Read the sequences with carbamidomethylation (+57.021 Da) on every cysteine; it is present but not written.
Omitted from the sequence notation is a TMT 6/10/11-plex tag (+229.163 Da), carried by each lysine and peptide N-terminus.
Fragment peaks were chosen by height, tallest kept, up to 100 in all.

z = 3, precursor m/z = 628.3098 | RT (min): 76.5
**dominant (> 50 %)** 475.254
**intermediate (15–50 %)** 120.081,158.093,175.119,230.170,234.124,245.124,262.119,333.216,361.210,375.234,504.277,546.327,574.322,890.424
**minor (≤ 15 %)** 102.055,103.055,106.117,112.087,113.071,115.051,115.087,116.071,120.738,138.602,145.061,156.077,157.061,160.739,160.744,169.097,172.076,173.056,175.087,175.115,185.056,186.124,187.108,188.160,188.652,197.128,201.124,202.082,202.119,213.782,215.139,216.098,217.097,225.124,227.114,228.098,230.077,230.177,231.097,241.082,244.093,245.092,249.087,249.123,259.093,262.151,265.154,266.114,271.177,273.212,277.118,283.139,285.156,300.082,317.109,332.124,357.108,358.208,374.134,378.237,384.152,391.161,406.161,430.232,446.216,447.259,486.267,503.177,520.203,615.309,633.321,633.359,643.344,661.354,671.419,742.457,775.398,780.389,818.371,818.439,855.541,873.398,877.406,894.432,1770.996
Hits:
1) MNVSNDVNFEELSR [confident]
Modified residues: only the fixed ones; Bond coverage: 13 of 13; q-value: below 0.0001; Precursor neutral mass: 1881.908 Da; Stretches of unproven order: none
Peak assignments: y1 (175.119), y2 (262.151), y3 (375.234), y4 (504.277), y5 (633.321), y6 (780.389), y7 (894.432), b1 (361.210), b2 (475.254), b3 (574.322), b4 (661.354), b5 (775.398), b6 (890.424), y1-NH3 (158.093), y2-NH3 (245.124), y3-NH3 (358.208), y4-H2O (486.267), y5-H2O (615.309), y7-NH3 (877.406), b4-H2O (643.344), b6-NH3 (873.398), a1 (333.216), a2 (447.259), a3 (546.327), a4 (633.359), internal VS-H2O (169.097), internal VS (187.108), internal LS (201.124), internal SN (202.082), internal ND (230.077), internal EE-CO (231.097), internal NF-CO (234.124), internal EE-H2O (241.082), internal FE-CO (249.123), internal EE (259.093), internal NF (262.119), internal FE (277.118), internal SND (317.109), internal NFE (391.161), internal FEE (406.161), internal NFEE (520.203), imm. E (102.055), imm. R-NH3 (112.087), imm. F (120.081), intact tag (230.170)

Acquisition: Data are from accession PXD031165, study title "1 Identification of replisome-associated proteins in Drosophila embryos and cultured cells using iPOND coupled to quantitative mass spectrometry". Sample species: Drosophila melanogaster. Sample details: material: whole embryos; time: 3-5 h after egg laying (post-MZT); extract: iPOND streptavidin pull-down of EdU-labelled nascent chromatin; multiplexed conditions: EdU pulse and thymidine chase replicates. The protein sample was treated with trypsin for digestion. Fragmentation = HCD.